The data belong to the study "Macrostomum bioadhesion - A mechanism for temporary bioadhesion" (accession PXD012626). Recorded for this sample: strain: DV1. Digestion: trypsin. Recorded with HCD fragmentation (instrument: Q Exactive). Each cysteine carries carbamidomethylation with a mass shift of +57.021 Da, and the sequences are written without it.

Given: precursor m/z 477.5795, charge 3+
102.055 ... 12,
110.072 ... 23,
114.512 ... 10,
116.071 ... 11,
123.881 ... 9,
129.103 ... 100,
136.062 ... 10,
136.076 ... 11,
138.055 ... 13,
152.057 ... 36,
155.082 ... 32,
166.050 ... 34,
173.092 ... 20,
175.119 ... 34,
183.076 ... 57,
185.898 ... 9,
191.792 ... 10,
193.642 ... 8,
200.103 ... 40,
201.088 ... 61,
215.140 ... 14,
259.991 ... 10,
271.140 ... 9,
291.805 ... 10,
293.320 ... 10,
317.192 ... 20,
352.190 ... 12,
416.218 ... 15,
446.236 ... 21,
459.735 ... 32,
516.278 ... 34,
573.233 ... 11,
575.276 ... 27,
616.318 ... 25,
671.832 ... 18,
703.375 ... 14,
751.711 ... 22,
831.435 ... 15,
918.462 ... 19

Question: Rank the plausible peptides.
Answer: AQAELSGAKEEAAR
Est. probability: 99%

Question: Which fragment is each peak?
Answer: 175.119 (y1), 317.192 (y3), 446.236 (y4), 575.276 (y5), 703.375 (y6), 352.190 (y6++), 831.435 (y8), 416.218 (y8++), 918.462 (y9), 459.735 (y9++), 516.278 (y10++), 616.318 (y12++), 200.103 (b2), 271.140 (b3), 671.832 (y13-NH3++), 183.076 (b2-NH3), 173.092 (internal AE-CO), 201.088 (internal AE), 102.055 (imm(E))

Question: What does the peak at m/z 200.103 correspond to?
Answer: Ion: b2. m/z: 200.103. Corresponds to the first 2 residues (AQ), charge 1+.